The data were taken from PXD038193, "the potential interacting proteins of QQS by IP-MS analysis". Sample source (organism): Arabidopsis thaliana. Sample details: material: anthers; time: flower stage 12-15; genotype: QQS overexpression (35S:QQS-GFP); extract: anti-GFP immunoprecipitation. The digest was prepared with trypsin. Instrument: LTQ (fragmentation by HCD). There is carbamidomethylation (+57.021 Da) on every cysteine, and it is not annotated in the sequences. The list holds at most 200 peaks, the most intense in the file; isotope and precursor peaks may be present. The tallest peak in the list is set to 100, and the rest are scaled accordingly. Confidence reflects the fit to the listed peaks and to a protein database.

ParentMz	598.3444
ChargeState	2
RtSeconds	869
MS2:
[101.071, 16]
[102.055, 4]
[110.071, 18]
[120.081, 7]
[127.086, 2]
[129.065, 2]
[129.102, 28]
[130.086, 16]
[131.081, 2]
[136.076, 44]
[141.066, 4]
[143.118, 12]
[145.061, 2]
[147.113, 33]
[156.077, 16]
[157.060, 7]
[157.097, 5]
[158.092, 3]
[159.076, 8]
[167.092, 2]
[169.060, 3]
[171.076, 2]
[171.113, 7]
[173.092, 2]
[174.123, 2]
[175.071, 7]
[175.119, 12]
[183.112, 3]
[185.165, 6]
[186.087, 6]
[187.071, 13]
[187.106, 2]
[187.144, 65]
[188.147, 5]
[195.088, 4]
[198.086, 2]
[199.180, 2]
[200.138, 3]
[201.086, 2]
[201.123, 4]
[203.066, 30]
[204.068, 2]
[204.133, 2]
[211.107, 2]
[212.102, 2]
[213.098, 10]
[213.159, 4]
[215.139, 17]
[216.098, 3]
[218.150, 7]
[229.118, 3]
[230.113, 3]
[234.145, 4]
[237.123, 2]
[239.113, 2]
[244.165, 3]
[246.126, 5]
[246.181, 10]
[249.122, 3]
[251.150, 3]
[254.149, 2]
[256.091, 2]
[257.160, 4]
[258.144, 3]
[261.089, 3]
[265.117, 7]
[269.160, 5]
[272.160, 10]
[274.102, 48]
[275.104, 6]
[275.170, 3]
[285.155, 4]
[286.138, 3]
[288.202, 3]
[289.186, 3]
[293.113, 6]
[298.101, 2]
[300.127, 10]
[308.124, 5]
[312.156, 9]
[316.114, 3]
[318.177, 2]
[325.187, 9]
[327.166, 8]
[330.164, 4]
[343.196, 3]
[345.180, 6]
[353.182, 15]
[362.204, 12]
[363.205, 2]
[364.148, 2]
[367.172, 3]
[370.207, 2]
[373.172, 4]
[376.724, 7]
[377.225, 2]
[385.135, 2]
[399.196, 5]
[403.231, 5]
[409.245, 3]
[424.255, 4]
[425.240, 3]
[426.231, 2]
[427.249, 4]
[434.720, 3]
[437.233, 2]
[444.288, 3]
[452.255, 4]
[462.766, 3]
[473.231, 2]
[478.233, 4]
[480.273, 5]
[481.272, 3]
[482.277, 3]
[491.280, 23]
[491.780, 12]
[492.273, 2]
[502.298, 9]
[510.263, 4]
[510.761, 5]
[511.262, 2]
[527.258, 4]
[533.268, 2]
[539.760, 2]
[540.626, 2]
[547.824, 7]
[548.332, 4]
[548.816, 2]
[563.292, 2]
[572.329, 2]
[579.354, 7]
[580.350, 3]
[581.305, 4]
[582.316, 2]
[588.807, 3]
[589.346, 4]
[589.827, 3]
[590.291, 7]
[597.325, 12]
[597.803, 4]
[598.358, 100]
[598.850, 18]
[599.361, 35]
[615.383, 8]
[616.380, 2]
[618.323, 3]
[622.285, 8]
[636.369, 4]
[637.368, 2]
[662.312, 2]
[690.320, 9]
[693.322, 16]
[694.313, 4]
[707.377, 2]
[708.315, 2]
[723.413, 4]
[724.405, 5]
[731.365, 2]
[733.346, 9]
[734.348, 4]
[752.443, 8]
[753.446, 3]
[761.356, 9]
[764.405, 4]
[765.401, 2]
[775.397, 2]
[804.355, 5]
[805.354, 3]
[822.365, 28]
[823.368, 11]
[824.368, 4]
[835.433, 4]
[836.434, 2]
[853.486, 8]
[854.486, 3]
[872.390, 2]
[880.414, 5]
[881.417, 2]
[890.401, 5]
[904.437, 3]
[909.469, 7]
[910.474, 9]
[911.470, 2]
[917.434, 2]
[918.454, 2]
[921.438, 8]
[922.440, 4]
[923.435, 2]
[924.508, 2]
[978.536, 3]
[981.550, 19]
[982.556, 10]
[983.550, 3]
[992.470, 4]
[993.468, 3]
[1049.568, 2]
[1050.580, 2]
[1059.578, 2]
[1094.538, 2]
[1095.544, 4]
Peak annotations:
* 187.144 = a2
* 147.113 = y1
* 129.102 = y1-H2O
* 491.280 = y10^2+
* 981.550 = y10
* 110.071 = imm H
* 215.139 = b2
* 130.086 = y1-NH3
* 491.780 = y10^2+ M+1
* 982.556 = y10 M+1
* 272.160 = b3
* 325.187 = b4-H2O
* 502.298 = y5
* 752.443 = y7
* 853.486 = y8
* 615.383 = y6
* 376.724 = y7^2+
* 547.824 = y11^2+
* 218.150 = y2
* 188.147 = a2 M+1
* 403.231 = y4
* 427.249 = y8^2+
* 285.155 = int VNA
* 581.305 = b6
* 201.123 = y2-NH3
* 589.827 = precursor-NH3^2+
* 854.486 = y8 M+1
* 753.446 = y7 M+1
* 482.277 = y10-H2O^2+
* 462.766 = y9^2+
* 978.536 = b10
* 200.138 = y2-H2O
* 367.172 = int GATH
* 230.113 = int GAT
* 343.196 = b4
* 244.165 = a3
* 289.186 = y3
* 1049.568 = b11
* 254.149 = b3-H2O
* 1050.580 = b11 M+1
* 616.380 = y6 M+1
* 212.102 = int GAT-H2O
* 377.225 = y7^2+ M+1
* 426.231 = b5-H2O
* 563.292 = b6-H2O
Possible identities:
#1 TLGATHIVNAAK, probability 99%
Chemical formula: C52H90N16O16
Monoisotopic mass: 1194.6721 Da
Error: +1.8 ppm
Intensity explained: 29%
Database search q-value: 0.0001
Likely interfering peptide: SDAVEAMESQK, 2+, precursor 597.77. Ions: b2 203.066, b3 274.102, y2 275.170, y3 362.204, b4 373.172, y5 622.285, y6 693.322, y7 822.365, y8 921.438, y9 992.470